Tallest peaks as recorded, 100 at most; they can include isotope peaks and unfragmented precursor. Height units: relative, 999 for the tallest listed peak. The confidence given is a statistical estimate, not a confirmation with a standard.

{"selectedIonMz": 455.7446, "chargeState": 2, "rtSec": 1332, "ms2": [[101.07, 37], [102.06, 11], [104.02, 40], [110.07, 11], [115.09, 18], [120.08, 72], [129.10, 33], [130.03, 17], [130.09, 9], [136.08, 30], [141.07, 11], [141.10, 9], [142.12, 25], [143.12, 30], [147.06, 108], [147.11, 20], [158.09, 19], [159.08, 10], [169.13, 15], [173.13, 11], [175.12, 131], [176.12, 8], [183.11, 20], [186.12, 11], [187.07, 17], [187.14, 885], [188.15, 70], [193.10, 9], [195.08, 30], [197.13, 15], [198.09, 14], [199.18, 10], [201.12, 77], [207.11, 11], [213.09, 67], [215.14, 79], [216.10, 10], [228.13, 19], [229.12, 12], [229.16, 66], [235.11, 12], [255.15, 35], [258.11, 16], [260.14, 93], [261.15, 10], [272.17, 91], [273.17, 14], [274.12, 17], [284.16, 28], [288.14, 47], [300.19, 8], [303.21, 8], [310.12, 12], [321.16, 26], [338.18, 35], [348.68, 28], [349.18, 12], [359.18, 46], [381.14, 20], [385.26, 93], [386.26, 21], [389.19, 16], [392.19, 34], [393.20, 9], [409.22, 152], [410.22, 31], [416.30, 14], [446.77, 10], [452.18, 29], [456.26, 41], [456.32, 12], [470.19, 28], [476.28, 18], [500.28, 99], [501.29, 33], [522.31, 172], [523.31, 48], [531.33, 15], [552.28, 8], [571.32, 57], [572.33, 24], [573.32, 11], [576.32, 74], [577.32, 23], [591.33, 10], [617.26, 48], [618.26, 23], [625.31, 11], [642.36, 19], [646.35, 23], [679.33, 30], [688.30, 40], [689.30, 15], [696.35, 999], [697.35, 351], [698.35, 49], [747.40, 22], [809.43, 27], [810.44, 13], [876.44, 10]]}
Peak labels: y(1) = 175.12 | y(2) = 338.18 | y(3) = 409.22 | y(4) = 522.31 | y(5) = 696.35 | y(5)(2+) = 348.68 | y(6) = 809.43 | b(2) = 215.14 | b(3) = 389.19 | y(1)-NH3 = 158.09 | y(2)-NH3 = 321.16 | y(3)-NH3 = 392.19 | y(5)-NH3 = 679.33 | b(2)-H2O = 197.13 | a(2) = 187.14 | int AY-CO = 207.11 | int AY = 235.11 | int IC(+71.04)-CO = 260.14 | int IC(+71.04) = 288.14 | int C(+71.04)IA = 359.18 | immonium Y = 136.08 | y(1)+i = 176.12 | a(2)+i = 188.15 | int IC(+71.04)-CO+i = 261.15 | y(5)(2+)+i = 349.18 | y(3)-NH3+i = 393.20 | y(3)+i = 410.22 | y(4)+i = 523.31 | y(5)+i = 697.35 | y(5)+2i = 698.35 | y(6)+i = 810.44
Candidate sequences:
#1 TIC(+71.04)IAYR: moderate
#2 TLC(+71.04)IAYR: very weak
The sequence fits with Ile and with Leu.

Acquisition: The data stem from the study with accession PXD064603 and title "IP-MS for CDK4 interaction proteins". Derived from Homo sapiens. Sample details: strain: HEK-293T; material: cells; genotype: Flag-CDK4 overexpression; treatment: anti-Flag immunoprecipitation; time: 48 h after transfection; extract: Flag M2-agarose pull-down, SDS-PAGE. For digestion, trypsin was used. Instrument and fragmentation method: Orbitrap Fusion Lumos, HCD.